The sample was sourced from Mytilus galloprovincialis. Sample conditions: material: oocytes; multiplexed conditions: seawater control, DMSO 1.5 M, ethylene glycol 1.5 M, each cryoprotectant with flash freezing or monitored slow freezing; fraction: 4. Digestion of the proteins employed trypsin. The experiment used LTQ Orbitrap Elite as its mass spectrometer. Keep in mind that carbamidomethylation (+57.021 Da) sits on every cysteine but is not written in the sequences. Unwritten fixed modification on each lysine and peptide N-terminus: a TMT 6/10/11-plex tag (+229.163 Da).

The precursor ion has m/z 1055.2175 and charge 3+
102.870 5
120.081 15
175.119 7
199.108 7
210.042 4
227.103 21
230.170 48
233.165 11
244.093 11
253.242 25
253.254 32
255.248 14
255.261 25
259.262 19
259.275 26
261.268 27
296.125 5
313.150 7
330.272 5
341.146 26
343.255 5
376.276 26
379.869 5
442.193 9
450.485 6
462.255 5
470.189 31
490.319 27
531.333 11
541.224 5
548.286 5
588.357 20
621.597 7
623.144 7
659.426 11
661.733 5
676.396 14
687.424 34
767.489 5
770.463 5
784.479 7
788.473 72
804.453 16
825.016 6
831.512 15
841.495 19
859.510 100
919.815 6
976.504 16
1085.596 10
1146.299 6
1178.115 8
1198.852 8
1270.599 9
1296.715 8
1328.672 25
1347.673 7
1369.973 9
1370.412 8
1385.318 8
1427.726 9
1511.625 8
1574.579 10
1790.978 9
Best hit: ISTGVTAPENEVFIESGNLGDQWNK, 0.99
Mods: only the fixed ones
Elemental formula: C134[13C]8H221N33[15N]2O46
Explained intensity: 60%
Protein match: Uncharacterized protein (MGAL_10B013252, A0A8B6GPB5)
Order not fixed by the main ion series: S2-T3, P8-E9, N10-E11, V12-E15, S16-L19, G20-D21
Ions assigned: immonium F 120.081; int PE-CO 199.108; int PE 227.103; intact tag 230.170; int EN 244.093; int PEN 341.146; b(1) 343.255; y(1) 376.276; int PENE 470.189; y(2) 490.319; b(3) 531.333; b(4) 588.357; a(5) 659.426; y(3) 676.396; b(5) 687.424; b(6)-H2O 770.463; b(6) 788.473; y(4) 804.453; a(7) 831.512; b(7)-H2O 841.495; b(7) 859.510; y(6) 976.504; b(9) 1085.596; b(11) 1328.672; y(10) 1347.673